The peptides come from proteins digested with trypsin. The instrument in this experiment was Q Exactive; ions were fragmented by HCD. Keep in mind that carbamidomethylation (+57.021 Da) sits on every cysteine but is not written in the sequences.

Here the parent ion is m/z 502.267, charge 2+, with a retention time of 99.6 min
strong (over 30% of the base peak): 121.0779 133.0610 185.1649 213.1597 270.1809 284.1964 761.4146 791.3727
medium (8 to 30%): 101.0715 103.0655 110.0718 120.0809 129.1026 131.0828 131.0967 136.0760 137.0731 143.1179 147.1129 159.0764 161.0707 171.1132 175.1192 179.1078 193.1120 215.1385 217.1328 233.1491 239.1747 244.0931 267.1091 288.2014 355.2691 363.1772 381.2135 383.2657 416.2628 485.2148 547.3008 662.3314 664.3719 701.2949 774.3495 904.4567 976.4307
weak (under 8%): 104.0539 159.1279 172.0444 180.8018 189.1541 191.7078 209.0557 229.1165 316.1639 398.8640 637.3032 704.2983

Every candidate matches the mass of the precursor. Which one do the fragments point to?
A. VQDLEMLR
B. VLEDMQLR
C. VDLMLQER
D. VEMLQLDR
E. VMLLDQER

It's B: VLEDMQLR. How many b and y ions match? 3 for A, 8 for B, 2 for C, 3 for D and 2 for E.

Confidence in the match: confident
Identified fragments: 185.1649 a2, 791.3727 y6, 213.1597 b2, 175.1192 y1, 662.3314 y5, 904.4567 y7, 547.3008 y4, 101.0715 Imm-Q, 774.3495 y6-NH3, 288.2014 y2, 416.2628 y3, 104.0539 Imm-M